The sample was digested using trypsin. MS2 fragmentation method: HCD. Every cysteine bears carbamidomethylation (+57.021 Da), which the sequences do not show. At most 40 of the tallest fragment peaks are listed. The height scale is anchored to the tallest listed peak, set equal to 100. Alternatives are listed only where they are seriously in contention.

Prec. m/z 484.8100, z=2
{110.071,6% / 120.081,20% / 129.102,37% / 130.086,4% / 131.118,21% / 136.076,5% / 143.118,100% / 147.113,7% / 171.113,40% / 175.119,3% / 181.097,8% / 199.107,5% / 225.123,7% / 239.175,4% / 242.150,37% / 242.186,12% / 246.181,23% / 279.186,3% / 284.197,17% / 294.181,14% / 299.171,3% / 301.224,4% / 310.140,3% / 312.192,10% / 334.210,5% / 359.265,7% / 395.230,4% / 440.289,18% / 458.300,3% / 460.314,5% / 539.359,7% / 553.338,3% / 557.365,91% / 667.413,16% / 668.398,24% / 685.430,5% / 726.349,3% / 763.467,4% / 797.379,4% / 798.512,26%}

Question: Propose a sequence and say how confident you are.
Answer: GILQPTLKV
Chance of being right: 0.99
Alternative assignments: -

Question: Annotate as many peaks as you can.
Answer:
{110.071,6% unassigned / 120.081,20% unassigned / 129.102,37% unassigned / 130.086,4% unassigned / 131.118,21% unassigned / 136.076,5% unassigned / 143.118,100% a2 / 147.113,7% unassigned / 171.113,40% b2 / 175.119,3% unassigned / 181.097,8% internal PT-H2O / 199.107,5% internal PT / 225.123,7% unassigned / 239.175,4% unassigned / 242.150,37% internal LQ / 242.186,12% internal LK / 246.181,23% y2 / 279.186,3% y5++ / 284.197,17% b3 / 294.181,14% internal PTL-H2O / 299.171,3% unassigned / 301.224,4% unassigned / 310.140,3% unassigned / 312.192,10% internal PTL / 334.210,5% y6-H2O++ / 359.265,7% y3 / 395.230,4% b4-NH3 / 440.289,18% internal PTLK / 458.300,3% unassigned / 460.314,5% y4 / 539.359,7% y5-H2O / 553.338,3% unassigned / 557.365,91% y5 / 667.413,16% y6-H2O / 668.398,24% y6-NH3 / 685.430,5% y6 / 726.349,3% unassigned / 763.467,4% unassigned / 797.379,4% unassigned / 798.512,26% y7}

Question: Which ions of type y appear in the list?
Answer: y2, y3, y4, y5, y6 and y7.

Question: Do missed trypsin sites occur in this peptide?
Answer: Cleavage was missed after K8, for a total of 1.

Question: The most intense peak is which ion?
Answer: mz=143.118; ion=a2; description=the first 2 residues (GI), charge 1+, minus CO